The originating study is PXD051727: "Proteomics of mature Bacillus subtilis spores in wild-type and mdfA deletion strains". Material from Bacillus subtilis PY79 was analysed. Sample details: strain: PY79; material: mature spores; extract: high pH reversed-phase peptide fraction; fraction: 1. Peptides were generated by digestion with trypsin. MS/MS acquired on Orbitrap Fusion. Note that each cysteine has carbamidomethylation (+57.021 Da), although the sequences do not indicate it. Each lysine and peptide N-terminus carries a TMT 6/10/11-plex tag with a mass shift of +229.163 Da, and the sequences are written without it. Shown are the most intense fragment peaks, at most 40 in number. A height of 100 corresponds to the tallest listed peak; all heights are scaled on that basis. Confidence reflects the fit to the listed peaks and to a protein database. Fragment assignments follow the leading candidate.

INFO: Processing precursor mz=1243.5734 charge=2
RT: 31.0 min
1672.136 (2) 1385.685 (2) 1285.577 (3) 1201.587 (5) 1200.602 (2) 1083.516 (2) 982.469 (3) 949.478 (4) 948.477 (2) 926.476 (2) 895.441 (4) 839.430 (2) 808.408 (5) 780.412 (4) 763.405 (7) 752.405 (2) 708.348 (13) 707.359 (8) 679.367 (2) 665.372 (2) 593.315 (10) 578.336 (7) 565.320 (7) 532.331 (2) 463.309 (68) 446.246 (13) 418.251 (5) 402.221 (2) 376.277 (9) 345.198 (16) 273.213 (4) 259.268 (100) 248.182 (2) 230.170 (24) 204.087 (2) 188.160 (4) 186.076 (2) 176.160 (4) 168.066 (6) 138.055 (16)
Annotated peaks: y1 +K = 376.277; y2 +S = 463.309; y3 +N[Deamidated] = 578.336; y4 +S = 665.372; y5 +S = 752.405; y6 +S = 839.430; y7 +S = 926.476; y10 +STS = 1201.587; b1 +D = 345.198; b2 +T = 446.246; b3 +F = 593.315; b4 +N = 707.359; b5 +T = 808.408; b6 +S = 895.441; b7 +S = 982.469; b8 +T = 1083.516; b10 +SN[Deamidated] = 1285.577; a2 = 418.251; a3 = 565.320; a4 = 679.367; a5 = 780.412; whole tag = 230.170
Sequence: DTFNTSSTSN[Deamidated]STSSSSSN[Deamidated]SK [0.98]
Formula: C93[13C]8H162N24[15N]2O46
Theoretical neutral mass: 2485.1346 Da
Precursor error: -0.9 ppm
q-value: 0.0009
From protein: Foldase protein PrsA (prsA, P24327)
Residues: 273-292
Neutral mass: 2485.132 Da
Order not fixed by the main ion series: S9-N10, S11-S13